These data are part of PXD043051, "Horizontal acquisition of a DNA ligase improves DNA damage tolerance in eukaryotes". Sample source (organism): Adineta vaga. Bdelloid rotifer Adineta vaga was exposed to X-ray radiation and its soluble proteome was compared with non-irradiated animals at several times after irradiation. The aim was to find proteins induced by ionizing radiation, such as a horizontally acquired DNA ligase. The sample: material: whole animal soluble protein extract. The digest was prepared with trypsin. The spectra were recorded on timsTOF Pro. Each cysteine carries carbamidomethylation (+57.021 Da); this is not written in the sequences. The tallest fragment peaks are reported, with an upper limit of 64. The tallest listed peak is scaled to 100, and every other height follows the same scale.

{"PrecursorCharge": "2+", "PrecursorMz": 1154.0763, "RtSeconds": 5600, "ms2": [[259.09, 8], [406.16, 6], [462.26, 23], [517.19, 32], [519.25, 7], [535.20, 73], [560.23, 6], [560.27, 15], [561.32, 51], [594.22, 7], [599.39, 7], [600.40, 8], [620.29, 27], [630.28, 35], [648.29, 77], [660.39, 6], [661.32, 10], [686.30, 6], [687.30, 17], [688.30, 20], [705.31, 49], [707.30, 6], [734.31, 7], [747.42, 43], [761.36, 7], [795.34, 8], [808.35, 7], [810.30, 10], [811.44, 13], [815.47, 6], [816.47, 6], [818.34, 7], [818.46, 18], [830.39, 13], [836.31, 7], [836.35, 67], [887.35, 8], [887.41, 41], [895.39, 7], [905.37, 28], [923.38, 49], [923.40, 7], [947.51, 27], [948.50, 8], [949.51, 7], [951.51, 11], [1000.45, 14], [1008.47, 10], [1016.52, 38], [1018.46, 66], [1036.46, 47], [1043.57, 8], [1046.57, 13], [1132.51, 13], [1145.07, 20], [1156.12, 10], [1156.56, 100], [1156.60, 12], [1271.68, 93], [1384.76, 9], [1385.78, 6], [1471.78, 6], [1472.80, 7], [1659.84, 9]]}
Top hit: EFEEIGMSLPQVEASVVDLSK, probability 0.99
PTMs: none; Molecular formula: C101H163N23O36S; Matched intensity: 67%; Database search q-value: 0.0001; Precursor neutral mass: 2306.138 Da; Order not shown by the fragments: E1-E3, P10-Q11, D18-K21
Peaks accounted for:
b(3): 406.16
y(4): 462.26
b(4)-H2O: 517.19
int(FEEI): 519.25
b(4): 535.20
y(5): 561.32
a(5): 620.29
b(5)-H2O: 630.28
b(5): 648.29
y(6): 660.39
b(6)-H2O: 687.30
b(6): 705.31
y(7): 747.42
a(7): 808.35
b(7)-H2O: 818.34
y(8): 818.46
b(7): 836.35
a(8): 895.39
b(8)-H2O: 905.37
b(8): 923.38
y(9): 947.51
y(18) 2+: 951.51
a(9): 1008.47
b(9)-H2O: 1018.46
b(9): 1036.46
y(10): 1046.57
precursor-H2O 2+: 1145.07
y(12): 1271.68
y(13): 1384.76
y(16): 1659.84